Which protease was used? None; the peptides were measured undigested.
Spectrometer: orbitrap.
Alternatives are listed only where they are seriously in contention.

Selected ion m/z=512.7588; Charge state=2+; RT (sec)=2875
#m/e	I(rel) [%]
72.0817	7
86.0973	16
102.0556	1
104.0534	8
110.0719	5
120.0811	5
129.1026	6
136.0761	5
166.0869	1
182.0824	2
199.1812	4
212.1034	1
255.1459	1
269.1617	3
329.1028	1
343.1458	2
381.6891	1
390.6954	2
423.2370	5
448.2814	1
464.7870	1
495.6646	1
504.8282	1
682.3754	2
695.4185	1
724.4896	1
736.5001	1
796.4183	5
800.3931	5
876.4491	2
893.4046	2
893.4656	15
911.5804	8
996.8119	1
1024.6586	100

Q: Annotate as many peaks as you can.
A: 86.0973: immonium L/I, 893.4656: y8+, 104.0534: immonium M, 110.0719: immonium H, 796.4183: y7+, 423.2370: y4+, 269.1617: y2+, 876.4491: y8-NH3+, 893.4046: b8+, 343.1458: b3+, 682.3754: y6+

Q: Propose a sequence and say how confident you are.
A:
* MPNMKPGHL, secure

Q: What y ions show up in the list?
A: y2, y4, y6, y7 and y8.

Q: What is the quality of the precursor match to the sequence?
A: Error +3.6 ppm vs. calculated m/z 512.7570.

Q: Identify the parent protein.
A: von Willebrand factor A domain-containing protein 5A (VWA5A, O00534), residues 248 to 256.